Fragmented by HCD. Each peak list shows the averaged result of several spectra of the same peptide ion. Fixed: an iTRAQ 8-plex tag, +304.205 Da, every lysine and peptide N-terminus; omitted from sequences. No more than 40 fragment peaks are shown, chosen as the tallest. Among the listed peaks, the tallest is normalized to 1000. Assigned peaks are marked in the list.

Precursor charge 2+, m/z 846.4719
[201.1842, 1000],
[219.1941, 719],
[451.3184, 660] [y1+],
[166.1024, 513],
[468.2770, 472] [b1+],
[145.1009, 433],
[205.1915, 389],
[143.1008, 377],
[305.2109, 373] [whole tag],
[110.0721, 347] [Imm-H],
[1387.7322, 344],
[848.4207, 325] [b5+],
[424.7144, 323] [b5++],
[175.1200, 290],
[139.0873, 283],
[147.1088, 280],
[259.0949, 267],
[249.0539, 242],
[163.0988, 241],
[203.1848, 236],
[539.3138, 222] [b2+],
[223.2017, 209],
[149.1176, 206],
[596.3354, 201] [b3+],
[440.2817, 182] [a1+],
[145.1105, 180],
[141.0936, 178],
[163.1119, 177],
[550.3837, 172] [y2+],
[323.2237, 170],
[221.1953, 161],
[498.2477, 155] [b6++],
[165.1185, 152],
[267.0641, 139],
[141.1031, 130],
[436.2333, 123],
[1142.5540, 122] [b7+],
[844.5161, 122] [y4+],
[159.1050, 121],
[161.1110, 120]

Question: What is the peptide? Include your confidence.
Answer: YAGHDFFVK
Chance of being right: 0.99